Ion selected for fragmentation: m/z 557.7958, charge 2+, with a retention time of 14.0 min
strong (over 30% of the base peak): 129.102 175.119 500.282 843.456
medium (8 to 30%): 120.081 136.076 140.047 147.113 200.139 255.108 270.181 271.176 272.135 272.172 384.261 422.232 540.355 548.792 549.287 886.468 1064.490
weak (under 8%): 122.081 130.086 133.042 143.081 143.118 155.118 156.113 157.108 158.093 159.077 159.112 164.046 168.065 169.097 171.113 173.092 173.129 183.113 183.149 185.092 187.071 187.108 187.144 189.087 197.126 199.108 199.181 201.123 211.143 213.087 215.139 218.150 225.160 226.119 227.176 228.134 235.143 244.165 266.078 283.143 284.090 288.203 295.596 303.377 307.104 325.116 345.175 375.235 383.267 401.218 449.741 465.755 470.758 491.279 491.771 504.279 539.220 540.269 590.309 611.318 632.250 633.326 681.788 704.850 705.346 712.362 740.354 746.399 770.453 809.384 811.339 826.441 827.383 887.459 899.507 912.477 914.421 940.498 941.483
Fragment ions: 157.108 (y1-H2O); 158.093 (y1-NH3); 173.129 (int. SL-CO); 175.119 (y1); 183.113 (int. SL-H2O); 183.149 (int. PI-CO); 201.123 (int. SL); 211.143 (int. PI); 255.108 (b2-NH3); 271.176 (y2-NH3); 272.135 (b2); 288.203 (y2); 375.235 (y3); 422.232 (y7++); 491.279 (y8-H2O++); 491.771 (y8-NH3++); 500.282 (y8++); 504.279 (y4); 548.792 (p-H2O++); 549.287 (p-NH3++); 611.318 (b5); 633.326 (y5); 712.362 (a6); 740.354 (b6); 746.399 (y6); 809.384 (b7-H2O); 827.383 (b7); 843.456 (y7)
Match: DRPIEESLR
Confidence in the match: very strong, 99%
Alternative assignments: n/a
Modified residues: none; Chemical formula: C46H79N15O17; Mass error: -0.7 ppm; Precursor neutral mass: 1113.577 Da

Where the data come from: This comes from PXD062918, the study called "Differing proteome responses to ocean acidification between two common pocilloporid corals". This one is from Stylophora pistillata. The sample: material: whole body tissue; treatment: seawater pCO2 ~940 ppm; time: 62 days; medium: seawater at 28 C; method: Q Exactive HF, label-free. The enzyme used for digestion was trypsin. Ion dissociation was performed by HCD.